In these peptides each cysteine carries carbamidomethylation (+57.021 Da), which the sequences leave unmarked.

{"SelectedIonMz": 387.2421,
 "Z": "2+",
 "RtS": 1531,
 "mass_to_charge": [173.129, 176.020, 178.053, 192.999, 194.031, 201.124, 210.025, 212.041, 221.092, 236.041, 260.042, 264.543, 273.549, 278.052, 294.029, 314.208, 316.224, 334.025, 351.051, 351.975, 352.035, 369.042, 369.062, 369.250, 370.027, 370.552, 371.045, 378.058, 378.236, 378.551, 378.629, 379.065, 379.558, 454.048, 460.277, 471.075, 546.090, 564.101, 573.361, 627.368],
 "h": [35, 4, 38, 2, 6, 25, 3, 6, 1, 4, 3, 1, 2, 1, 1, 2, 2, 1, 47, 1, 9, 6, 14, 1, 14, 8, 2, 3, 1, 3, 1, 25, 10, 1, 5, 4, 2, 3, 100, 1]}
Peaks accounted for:
460.277  y4
573.361  y5
201.124  b2
314.208  b3
627.368  b6
173.129  a2
378.236  parent-18^2
Possible identities:
  SIIELAK (0.30)
  SLILAEK (0.20)
More than one sequence is compatible with the scan.

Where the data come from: Source species: Staphylococcus aureus. Cleaved with trypsin. Note that the data were acquired on LTQ Orbitrap with CID fragmentation.